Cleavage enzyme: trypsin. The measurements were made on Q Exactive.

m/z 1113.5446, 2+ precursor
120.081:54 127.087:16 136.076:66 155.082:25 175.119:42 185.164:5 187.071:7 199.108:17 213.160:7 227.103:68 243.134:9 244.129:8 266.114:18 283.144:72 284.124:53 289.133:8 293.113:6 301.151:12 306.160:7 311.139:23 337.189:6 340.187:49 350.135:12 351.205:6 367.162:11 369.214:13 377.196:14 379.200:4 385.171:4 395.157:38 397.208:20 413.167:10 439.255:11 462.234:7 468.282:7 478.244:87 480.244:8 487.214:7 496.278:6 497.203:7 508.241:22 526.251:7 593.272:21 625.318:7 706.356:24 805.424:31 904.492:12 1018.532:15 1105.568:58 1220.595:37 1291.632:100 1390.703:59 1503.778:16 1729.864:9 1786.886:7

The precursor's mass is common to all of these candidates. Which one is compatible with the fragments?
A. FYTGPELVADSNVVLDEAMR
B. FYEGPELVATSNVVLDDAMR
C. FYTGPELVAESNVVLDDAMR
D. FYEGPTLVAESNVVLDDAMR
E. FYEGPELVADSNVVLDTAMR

E: FYEGPELVADSNVVLDTAMR. b and y ions matched in the spectrum: 4 for A, 11 for B, 4 for C, 7 for D and 17 for E.

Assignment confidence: very strong, 99%
Ions assigned:
- 120.081: imm(F)
- 127.087: internal-GP-CO
- 136.076: imm(Y)
- 155.082: internal-GP
- 175.119: y1
- 185.164: internal-LV-CO
- 187.071: internal-EG
- 199.108: internal-PE-CO
- 213.160: internal-LV
- 227.103: internal-PE
- 243.134: internal-EL
- 266.114: internal-EGP-H2O
- 283.144: a2
- 284.124: internal-EGP
- 289.133: y2-NH3
- 293.113: internal-YE
- 301.151: internal-SNV
- 306.160: y2
- 311.139: b2
- 340.187: internal-PEL
- 350.135: internal-YEG
- 377.196: y3
- 397.208: internal-GPEL
- 413.167: internal-EGPE
- 439.255: internal-PELV
- 478.244: y4
- 497.203: b4
- 593.272: y5
- 625.318: internal-PELVAD
- 706.356: y6
- 805.424: y7
- 904.492: y8
- 1018.532: y9
- 1105.568: y10
- 1220.595: y11
- 1291.632: y12
- 1390.703: y13
- 1503.778: y14
- 1786.886: y17